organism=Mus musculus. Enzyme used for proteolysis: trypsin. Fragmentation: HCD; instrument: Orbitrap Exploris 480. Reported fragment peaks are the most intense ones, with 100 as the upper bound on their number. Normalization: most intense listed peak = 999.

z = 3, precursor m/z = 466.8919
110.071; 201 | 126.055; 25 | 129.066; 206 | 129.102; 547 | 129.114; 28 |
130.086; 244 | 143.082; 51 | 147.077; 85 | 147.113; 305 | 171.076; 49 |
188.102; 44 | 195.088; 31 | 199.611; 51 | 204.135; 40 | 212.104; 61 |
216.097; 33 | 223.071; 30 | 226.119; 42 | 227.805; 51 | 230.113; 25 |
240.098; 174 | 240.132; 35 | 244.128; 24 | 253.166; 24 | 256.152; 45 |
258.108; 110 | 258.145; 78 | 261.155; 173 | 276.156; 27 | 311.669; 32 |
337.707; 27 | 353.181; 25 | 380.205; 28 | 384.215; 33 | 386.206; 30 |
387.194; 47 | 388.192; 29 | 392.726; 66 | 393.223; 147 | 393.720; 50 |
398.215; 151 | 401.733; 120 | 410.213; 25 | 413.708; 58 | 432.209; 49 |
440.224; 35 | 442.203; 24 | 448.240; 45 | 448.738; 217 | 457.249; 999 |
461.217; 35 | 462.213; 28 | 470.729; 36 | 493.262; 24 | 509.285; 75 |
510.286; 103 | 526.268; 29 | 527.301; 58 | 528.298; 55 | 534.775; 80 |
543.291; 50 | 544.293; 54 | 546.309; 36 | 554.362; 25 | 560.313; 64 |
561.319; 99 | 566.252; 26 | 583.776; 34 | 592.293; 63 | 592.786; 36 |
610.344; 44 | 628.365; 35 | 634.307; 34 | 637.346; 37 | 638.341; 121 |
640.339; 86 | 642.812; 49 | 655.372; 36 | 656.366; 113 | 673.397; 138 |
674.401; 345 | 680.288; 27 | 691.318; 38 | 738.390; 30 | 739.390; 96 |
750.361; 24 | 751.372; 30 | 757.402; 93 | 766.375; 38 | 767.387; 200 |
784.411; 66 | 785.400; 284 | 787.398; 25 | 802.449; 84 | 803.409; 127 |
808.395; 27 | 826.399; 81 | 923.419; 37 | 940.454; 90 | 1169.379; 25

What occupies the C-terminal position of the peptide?
Lysine, i.e. K.

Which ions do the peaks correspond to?
147.113 = y1, 204.135 = y2, 261.155 = y3, 398.215 = y4, 199.611 = y4 2+, 256.152 = y5 2+, 640.339 = y6, 826.399 = y8, 413.708 = y8 2+, 940.454 = y9, 470.729 = y9 2+, 534.775 = y10 2+, 592.293 = y11 2+, 642.812 = y12 2+, 216.097 = b2, 230.113 = b4 2+, 129.102 = y1-H2O, 130.086 = y1-NH3, 244.128 = y3-NH3, 380.205 = y4-H2O, 311.669 = y6-H2O 2+, 751.372 = y7-H2O, 808.395 = y8-H2O, 923.419 = y9-NH3, 462.213 = y9-NH3 2+, 526.268 = y10-NH3 2+, 583.776 = y11-NH3 2+, 634.307 = y12-NH3 2+, 188.102 = a2, 461.217 = prec-NH3 3+, 110.071 = imm(H)

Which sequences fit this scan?
NTDKNGEELHGGK
Match probability: 0.99
Alternative assignments: none found

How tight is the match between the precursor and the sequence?
Error +0.3 ppm vs. calculated m/z 466.8918.

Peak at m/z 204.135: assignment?
The ion at m/z 204.135 is y2, corresponding to the last 2 residues (GK), charge 1+.

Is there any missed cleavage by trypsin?
Yes: after K4 (1 in all).

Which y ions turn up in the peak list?
y1, y2, y3, y4, y5, y6, y8, y9, y10, y11 and y12.